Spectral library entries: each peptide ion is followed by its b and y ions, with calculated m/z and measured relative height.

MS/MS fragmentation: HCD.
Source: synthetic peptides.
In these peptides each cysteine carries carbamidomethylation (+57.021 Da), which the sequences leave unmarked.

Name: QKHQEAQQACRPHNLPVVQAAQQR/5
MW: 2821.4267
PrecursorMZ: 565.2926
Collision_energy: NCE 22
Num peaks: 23
175.119 2 y1
216.122 3 y3++
251.640 3 y4++
257.161 1 b2
287.159 6 y5++
303.178 8 y2
351.188 11 y6++
400.722 9 y7++
431.236 25 y3
498.783 4 y9++
502.273 42 y4
525.260 2 b9++
571.938 4 b14+++
573.310 70 y5
609.632 32 b15+++
641.983 5 b16+++
675.006 100 b17+++
701.369 38 y6
708.029 60 b18+++
750.715 20 b19+++
774.394 9 b20+++
800.437 5 y7
913.945 3 b15++

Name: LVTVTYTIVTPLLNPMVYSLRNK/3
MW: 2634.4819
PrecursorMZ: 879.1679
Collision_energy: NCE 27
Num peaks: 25
213.160 37 b2
314.207 37 b3
413.276 12 b4
514.324 12 b5
554.303 8 y9++
611.324 9 y10++
617.373 9 y5
677.387 6 b6
772.935 85 y13++
778.435 6 b7
780.436 16 y6
823.458 69 y14++
872.993 100 y15++
929.535 42 y16++
980.058 81 y17++
1010.545 5 y8
1061.590 54 y18++
1107.598 36 y9
1112.114 88 y19++
1161.648 18 y20++
1212.172 33 y21++
1221.641 26 y10
1334.725 6 y11
1544.862 38 y13
1645.909 15 y14

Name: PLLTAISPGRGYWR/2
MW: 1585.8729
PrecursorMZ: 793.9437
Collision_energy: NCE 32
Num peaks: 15
175.119 74 y1
211.144 100 b2
324.228 36 b3
425.276 14 b4
496.313 22 b5
581.283 15 y4
581.809 13 y10++
688.875 24 y12++
737.384 10 y5
745.417 24 y13++
891.458 11 y7
978.490 29 y8
1091.574 22 y9
1263.659 18 y11
1412.769 15 b13

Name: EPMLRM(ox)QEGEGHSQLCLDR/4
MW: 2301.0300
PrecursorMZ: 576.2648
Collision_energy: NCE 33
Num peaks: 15
175.119 99 y1
290.146 9 y2
403.230 11 y3
514.751 27 y8++
543.261 33 y9++
544.747 5 b9++
563.261 46 y4
611.277 71 y15+++
636.294 81 y11++
648.972 34 y16+++
676.345 53 y5
692.652 26 y17+++
700.815 20 y12++
804.403 44 y6
891.435 100 y7

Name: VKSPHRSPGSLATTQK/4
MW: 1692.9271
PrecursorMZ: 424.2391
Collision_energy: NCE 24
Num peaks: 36
147.113 4 y1
228.171 6 b2
239.137 7 y4++
264.821 1 b7+++
274.656 6 y5++
275.161 1 b5++
275.171 6 y2
315.203 3 b3
316.179 3 b9+++
331.198 3 y6++
345.189 14 b10+++
376.219 22 y3
382.884 8 b11+++
396.727 1 b7++
406.563 5 b12+++
428.234 2 y12+++
440.246 1 b13+++
460.585 1 y13+++
473.764 9 b9++
477.267 58 y4
489.595 5 y14+++
517.281 100 b10++
532.294 8 y15+++
548.304 58 y5
549.314 14 b5
573.317 1 y11++
573.823 55 b11++
609.341 17 b12++
641.847 1 y12++
659.865 1 b13++
661.388 4 y6
690.373 2 y13++
733.889 1 y14++
792.448 1 b7
902.494 1 y9
1033.554 1 b10

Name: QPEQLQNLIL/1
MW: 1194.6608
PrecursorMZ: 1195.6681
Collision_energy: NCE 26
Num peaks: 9
355.161 14 b3
483.220 11 b4
596.304 44 b5
600.372 8 y5
724.362 30 b6
838.405 24 b7
951.489 82 b8
1064.573 100 b9
1067.609 8 y9

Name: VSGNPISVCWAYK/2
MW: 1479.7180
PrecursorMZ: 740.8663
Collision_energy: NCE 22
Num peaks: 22
147.113 5 y1
187.108 12 b2
310.176 7 y2
358.172 49 b4
381.213 8 y3
455.225 2 b5
562.284 49 y9++
567.293 2 y4
568.309 11 b6
619.305 7 y10++
647.816 9 y11++
655.341 2 b7
691.332 8 y12++
727.323 23 y5
754.409 2 b8
826.392 14 y6
913.424 45 y7
914.440 7 b9
1026.508 13 y8
1123.560 100 y9
1294.625 11 y11
1381.657 5 y12

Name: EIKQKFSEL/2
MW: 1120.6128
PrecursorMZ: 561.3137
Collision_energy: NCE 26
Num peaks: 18
132.102 18 y1
243.134 51 b2
261.145 11 y2
348.177 14 y3
371.229 6 b3
431.245 10 b7++
440.250 100 y7++
495.245 12 y4
495.766 59 b8++
496.792 67 y8++
499.287 10 b4
623.340 33 y5
627.382 6 b5
751.398 50 y6
774.451 10 b6
861.483 17 b7
879.493 78 y7
990.525 12 b8

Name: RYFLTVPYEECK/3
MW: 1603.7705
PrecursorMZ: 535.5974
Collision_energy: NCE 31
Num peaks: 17
147.113 6 y1
307.143 22 y2
320.172 2 b2
341.190 3 b5++
413.176 93 y6++
436.186 9 y3
439.250 2 b7++
462.710 2 y7++
467.240 17 b3
565.229 24 y4
580.324 17 b4
681.372 65 b5
728.292 38 y5
780.440 43 b6
825.345 100 y6
924.413 2 y7
1025.461 2 y8

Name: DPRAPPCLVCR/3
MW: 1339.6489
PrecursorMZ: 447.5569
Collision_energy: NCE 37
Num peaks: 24
175.119 32 y1
213.087 1 b2
217.613 2 y3++
220.616 13 b4++
269.143 48 b5++
274.155 1 y4++
317.669 9 b6++
335.150 35 y2
369.188 11 b3
397.684 1 b7++
402.696 2 y6++
434.218 71 y3
440.225 100 b4
451.223 2 y7++
537.278 10 b5
547.302 69 y4
564.792 1 y9++
613.318 1 y10++
634.331 1 b6
707.333 31 y5
794.361 2 b7
804.385 14 y6
901.438 1 y7
907.445 1 b8

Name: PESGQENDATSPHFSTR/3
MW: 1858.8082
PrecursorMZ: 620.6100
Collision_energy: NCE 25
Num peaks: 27
175.119 4 y1
227.103 56 b2
314.135 14 b3
324.167 7 y5++
363.199 9 y3
372.693 33 y6++
416.209 16 y7++
466.733 8 y8++
499.215 10 b5
502.251 21 y9++
510.267 15 y4
559.765 4 y10++
616.786 13 y11++
628.257 7 b6
647.326 9 y5
675.781 7 b13++
681.308 20 y12++
744.379 38 y6
773.848 20 y14++
817.364 100 y15++
831.411 19 y7
857.327 14 b8
881.885 27 y16++
928.364 5 b9
932.458 12 y8
1003.496 4 y9
1232.565 4 y11

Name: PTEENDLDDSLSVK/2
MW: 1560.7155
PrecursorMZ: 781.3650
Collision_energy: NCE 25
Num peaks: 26
147.113 45 y1
199.108 89 b2
246.181 31 y2
328.150 44 b3
333.213 54 y3
446.297 12 y4
457.193 61 b4
533.329 48 y5
571.236 21 b5
617.794 5 y11++
648.356 38 y6
682.315 13 y12++
686.263 35 b6
732.839 24 y13++
763.383 100 y7
799.347 13 b7
876.467 55 y8
914.374 23 b8
991.494 39 y9
1029.401 23 b9
1105.537 63 y10
1229.517 7 b11
1234.580 53 y11
1316.549 9 b12
1363.622 73 y12
1464.670 32 y13